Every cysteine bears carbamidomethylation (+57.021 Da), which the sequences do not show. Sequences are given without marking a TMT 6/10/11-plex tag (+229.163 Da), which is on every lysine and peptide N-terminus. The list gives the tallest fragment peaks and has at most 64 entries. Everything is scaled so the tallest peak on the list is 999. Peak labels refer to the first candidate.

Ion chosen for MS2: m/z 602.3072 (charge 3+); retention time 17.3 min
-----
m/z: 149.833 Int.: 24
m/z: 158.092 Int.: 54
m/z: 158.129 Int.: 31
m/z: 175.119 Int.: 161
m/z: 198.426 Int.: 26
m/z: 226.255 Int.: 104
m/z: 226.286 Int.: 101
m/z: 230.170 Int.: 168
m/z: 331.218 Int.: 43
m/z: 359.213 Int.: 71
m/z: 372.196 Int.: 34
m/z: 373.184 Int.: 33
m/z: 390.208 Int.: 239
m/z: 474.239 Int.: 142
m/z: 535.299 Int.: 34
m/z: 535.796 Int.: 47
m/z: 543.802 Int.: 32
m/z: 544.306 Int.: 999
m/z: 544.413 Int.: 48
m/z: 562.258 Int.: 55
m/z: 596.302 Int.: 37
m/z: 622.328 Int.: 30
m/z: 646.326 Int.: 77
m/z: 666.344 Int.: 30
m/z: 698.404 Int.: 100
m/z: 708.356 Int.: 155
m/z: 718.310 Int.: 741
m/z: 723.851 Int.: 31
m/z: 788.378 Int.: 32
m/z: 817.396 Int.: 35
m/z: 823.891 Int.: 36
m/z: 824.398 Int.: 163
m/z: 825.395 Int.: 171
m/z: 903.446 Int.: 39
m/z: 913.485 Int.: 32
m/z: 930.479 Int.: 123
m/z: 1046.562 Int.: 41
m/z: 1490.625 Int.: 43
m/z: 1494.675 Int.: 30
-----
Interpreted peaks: 175.119 [y1 +R]; 390.208 [y3 +QS]; 562.258 [y5 +GD]; 544.306 [y8++ +PAK]; 666.344 [y10++ +ED]; 723.851 [y11++ +D]; 359.213 [b1 +E]; 474.239 [b2 +D]; 718.310 [b4 +ED]; 622.328 [b7++ +PAK]; 708.356 [b9++ +GD]; 158.092 [y1-NH3]; 372.196 [y3-H2O]; 373.184 [y3-NH3]; 535.299 [y8-H2O++]; 535.796 [y8-NH3++]; 331.218 [a1]; 596.302 [precursor-H2O+++]; 698.404 [internal PAKGD]; 230.170 [intact tag]
Assignment: EDEDPAKGDQSR - 99%
Mods: only the fixed ones; Chemical formula: C68[13C]8H123N19[15N]2O29; Monoisotopic mass: 1803.9005 Da; Precursor error: -0.4 ppm; Share of listed intensity explained: 73%; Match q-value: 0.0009; Protein match: SWI/SNF complex subunit SMARCC1 (SMARCC1, Q92922); Location: 422-433; Organism: Homo sapiens

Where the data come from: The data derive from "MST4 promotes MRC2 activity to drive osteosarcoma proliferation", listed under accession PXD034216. Sample source (organism): Homo sapiens. Recorded for this sample: strain: SaOS-2; material: osteosarcoma cells; tmt mix: MST4 overexpression and empty vector control, three replicates each. The protease here was trypsin. MS instrument: Orbitrap Fusion | fragmentation: HCD.